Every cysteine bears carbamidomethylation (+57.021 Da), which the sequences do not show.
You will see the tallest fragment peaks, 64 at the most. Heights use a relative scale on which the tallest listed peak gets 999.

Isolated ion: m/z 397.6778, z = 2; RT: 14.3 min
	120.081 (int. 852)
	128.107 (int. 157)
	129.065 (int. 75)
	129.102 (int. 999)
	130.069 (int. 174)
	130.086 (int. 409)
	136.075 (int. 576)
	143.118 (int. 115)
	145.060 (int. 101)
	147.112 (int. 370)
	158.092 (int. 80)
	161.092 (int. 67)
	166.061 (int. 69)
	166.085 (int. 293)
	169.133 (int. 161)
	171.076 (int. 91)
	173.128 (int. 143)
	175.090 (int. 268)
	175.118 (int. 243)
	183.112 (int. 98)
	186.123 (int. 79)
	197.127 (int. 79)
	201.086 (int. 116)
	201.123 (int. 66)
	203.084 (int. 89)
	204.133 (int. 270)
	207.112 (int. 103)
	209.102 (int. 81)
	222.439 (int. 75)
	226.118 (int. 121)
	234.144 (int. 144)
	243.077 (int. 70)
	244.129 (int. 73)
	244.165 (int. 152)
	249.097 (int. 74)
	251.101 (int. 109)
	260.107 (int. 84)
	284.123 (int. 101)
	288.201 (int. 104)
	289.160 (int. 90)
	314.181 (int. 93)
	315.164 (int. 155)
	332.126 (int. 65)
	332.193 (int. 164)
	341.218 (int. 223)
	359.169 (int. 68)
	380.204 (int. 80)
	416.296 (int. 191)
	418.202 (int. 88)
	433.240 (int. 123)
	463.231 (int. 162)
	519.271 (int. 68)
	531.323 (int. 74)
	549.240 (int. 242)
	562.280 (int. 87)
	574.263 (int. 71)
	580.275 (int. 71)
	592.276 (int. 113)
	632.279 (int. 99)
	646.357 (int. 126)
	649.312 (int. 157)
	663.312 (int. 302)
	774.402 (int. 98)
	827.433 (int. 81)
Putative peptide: MAEMQGK, 0.99
Elemental formula: C31H55N9O11S2
Calculated monoisotopic mass: 793.3462 Da
Bonds covered: 6 of 6
Neutral mass: 793.341 Da
Stretches of unproven order: none
Ion assignments: {"y1-H2O": 129.102, "y1-NH3": 130.086, "y1": 147.112, "a2": 175.090, "y2-H2O": 186.123, "b2": 203.084, "y2": 204.133, "y3-H2O": 314.181, "y3-NH3": 315.164, "b3": 332.126, "y3": 332.193, "y4": 463.231, "y5-H2O": 574.263, "y5": 592.276, "y6": 663.312}

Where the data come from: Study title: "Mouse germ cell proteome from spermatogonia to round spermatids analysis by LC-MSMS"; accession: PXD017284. The biological source of the sample is Mus musculus. Recorded for this sample: material: male germ cells; fraction: fraction 1. Enzymatic digestion was performed using trypsin. Acquisition details: instrument Q Exactive HF, fragmentation HCD.